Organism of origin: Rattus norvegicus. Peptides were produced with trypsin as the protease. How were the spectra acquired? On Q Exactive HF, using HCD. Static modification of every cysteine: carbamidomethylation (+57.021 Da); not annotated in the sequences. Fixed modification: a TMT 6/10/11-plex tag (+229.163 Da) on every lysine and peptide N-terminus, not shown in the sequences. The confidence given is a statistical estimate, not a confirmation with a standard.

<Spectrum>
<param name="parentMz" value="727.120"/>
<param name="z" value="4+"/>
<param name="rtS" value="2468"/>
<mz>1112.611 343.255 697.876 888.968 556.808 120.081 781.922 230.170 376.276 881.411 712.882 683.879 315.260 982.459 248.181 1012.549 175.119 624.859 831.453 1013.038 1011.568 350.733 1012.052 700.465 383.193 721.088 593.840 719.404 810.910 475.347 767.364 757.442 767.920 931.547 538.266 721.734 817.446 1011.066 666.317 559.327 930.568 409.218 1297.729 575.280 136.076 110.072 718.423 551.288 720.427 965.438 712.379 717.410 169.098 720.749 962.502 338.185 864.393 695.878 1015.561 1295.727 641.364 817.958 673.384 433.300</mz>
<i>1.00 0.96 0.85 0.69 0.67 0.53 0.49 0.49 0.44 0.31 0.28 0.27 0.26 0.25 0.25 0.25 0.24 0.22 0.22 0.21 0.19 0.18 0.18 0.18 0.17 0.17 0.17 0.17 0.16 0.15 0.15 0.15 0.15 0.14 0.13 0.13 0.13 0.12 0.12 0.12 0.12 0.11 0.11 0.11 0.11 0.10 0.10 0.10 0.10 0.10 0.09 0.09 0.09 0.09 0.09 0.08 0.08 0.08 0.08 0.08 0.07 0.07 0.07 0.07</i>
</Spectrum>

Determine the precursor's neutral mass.
Neutral mass: 2904.451 Da; formula: (m/z − 1.00728) × 4.

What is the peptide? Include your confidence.
GCGAAEAVRPPVPAVDFTNTQEAYR (confident)

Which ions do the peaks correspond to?
F immonium = 120.08, Y immonium = 136.08, y1 = 175.12, tag ion = 230.17, y2 = 338.19, internal PAVD = 383.19, y3 = 409.22, y4 = 538.27, b9 2+ = 551.29, b4 = 575.28, y5 = 666.32, b12 2+ = 697.88, y6 = 767.36, b14 2+ = 781.92, b15 2+ = 831.45, y7-NH3 = 864.39, y7 = 881.41, b16 2+ = 888.97, b17 2+ = 962.50, y8-NH3 = 965.44, y8 = 982.46, b18 2+ = 1013.04

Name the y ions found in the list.
y1, y2, y3, y4, y5, y6, y7 and y8.

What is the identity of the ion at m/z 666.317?
That peak, m/z 666.317, is y5: the last 5 residues (QEAYR), charge 1+.

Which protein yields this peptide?
Proline dehydrogenase (Prodh, F1MAR6), residues 65 to 89.

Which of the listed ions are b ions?
b4, b9, b12, b14, b15, b16, b17 and b18.